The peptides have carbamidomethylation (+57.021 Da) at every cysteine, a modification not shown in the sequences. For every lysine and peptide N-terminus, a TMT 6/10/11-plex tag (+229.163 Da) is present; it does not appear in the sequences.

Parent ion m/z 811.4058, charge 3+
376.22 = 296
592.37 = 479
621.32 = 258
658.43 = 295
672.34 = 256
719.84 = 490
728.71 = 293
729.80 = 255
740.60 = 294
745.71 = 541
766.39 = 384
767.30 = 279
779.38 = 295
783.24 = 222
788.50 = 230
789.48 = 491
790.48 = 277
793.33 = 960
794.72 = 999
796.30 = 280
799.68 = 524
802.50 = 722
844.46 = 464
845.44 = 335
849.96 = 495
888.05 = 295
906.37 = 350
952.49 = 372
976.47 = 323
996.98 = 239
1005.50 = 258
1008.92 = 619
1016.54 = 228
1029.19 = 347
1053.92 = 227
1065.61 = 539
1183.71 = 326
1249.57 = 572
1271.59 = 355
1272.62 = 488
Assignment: TGQESLSDSDPEIWELLQR (prob. 0.60)
Observed mass: 2431.196 Da
Interpreted peaks:
mz,ion
592.37,y9 2+
658.43,y5
794.72,y13 2+ or b13 2+
844.46,y6
888.05,b14 2+
952.49,b15 2+
1008.92,b16 2+
1065.61,b17 2+
1183.71,y9
1249.57,b10

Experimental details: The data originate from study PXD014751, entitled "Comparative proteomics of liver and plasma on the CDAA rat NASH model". organism=Rattus norvegicus. The sample: strain: Han Wistar (RjHan:WI); time: 12 weeks on diet; diet: CDAA and CSAA animals mixed in one TMT plex. Proteins were cut into peptides with trypsin. The fragmentation method was CID, and the measurements were made on Orbitrap Fusion Lumos. Fragment m/z values are accurate only to about 0.5.